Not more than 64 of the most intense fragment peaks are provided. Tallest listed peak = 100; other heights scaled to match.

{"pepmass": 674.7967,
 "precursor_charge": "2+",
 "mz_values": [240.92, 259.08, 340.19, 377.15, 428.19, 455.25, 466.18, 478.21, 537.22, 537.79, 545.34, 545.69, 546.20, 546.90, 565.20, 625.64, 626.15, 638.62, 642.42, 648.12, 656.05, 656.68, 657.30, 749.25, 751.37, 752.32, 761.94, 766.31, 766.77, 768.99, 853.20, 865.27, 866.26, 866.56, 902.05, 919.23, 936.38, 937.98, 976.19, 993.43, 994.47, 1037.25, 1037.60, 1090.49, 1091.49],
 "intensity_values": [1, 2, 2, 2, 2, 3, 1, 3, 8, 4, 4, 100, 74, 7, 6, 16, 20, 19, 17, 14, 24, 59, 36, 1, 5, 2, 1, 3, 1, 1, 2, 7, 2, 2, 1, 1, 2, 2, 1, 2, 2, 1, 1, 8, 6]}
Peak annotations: y3 +TEK (377.15); y4 +T (478.21); y5 +S (565.20); y7 +DA (751.37); y8 +N (865.27); y10 +PQ (1090.49); y10++ (545.69); b7-H2O (766.31); y7 isotope (752.32); y8 isotope (866.26); y10 isotope (1091.49)
Hits:
1. EEPQNDASTTEK, probability 0.99
Cleavages seen: 6 of 11; Protein match: Cyclin CCL1 (CCL1, P37366); Observed mass: 1347.579 Da; Residues whose order the peaks leave open: P3-Q4, D6-A7, T10-K12

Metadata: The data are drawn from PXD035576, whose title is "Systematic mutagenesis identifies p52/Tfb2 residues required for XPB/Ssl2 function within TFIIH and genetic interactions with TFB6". The sample material stems from Saccharomyces cerevisiae. Sample details: material: Rad3-protein A immunoprecipitate (TFIIH) from whole-cell extract; medium: CSM minus leucine; extract: IgG pull-down, TEV elution, trypsin digest. Proteolysis was carried out with trypsin. Instrument used: Orbitrap Eclipse. Fragment masses are of low resolution, good to about 0.5 m/z.